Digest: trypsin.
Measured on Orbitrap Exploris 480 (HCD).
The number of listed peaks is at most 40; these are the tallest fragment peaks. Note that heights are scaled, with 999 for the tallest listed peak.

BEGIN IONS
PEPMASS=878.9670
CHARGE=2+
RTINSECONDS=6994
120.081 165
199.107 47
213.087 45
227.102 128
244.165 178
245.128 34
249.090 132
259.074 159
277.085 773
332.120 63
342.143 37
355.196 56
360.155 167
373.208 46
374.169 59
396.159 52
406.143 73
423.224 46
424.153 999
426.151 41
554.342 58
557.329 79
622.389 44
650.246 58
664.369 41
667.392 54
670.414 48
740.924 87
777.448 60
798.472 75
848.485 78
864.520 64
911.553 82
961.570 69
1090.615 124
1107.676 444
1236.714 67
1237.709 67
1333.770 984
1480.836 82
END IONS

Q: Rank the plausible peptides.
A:
1. M[Oxidation]EFPEPVIQIAIEPK | firm

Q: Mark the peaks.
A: 244.165 y2; 373.208 y3; 557.329 y5; 670.414 y6; 798.472 y7; 911.553 y8; 1107.676 y10; 554.342 y10^2; 1236.714 y11; 1333.770 y12; 667.392 y12^2; 1480.836 y13; 740.924 y13^2; 277.085 b2; 424.153 b3; 650.246 b5; 355.196 y3-H2O; 213.087 b2-CH4SO; 259.074 b2-H2O; 360.155 b3-CH4SO; 406.143 b3-H2O; 249.090 a2; 396.159 a3; 199.107 internal-PE-CO; 227.102 internal-PE; 245.128 internal-FP; 374.169 internal-EFP; 423.224 internal-PEPV; 622.389 internal-PVIQIA; 664.369 internal-PEPVIQ; 120.081 imm(F); 1237.709 y11 13C